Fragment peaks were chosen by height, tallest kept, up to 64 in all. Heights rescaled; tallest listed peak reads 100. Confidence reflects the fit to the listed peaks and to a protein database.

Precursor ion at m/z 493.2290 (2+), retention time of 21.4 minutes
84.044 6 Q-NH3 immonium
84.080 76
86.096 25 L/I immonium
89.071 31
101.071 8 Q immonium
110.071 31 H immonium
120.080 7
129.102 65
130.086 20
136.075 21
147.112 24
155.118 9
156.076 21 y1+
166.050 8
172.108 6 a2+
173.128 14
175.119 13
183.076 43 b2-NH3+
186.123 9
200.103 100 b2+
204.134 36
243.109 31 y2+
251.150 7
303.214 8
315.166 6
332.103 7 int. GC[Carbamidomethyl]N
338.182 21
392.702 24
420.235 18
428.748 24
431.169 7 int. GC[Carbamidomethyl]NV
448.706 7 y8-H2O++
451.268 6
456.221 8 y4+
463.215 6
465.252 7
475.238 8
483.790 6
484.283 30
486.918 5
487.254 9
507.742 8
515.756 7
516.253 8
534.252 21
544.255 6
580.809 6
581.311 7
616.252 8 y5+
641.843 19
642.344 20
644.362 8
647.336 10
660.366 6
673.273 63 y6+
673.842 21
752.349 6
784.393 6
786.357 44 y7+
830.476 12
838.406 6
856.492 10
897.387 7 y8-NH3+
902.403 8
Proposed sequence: AQIGC[Carbamidomethyl]NVSH (99%)
Modifications: carbamidomethylation on C5; Calculated mass: 984.4447 Da; Backbone bonds with an ion: 6 of 8; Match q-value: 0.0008; Taxon: Prevotella intermedia; Measured neutral mass: 984.443 Da

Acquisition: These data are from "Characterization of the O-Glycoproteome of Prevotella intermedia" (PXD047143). In terms of species, the sample is from Prevotella intermedia ATCC 25611 = DSM 20706. The sample: strain: ATCC 25611. Peptides were produced with trypsin as the protease. Analysis was carried out on Orbitrap Fusion Lumos.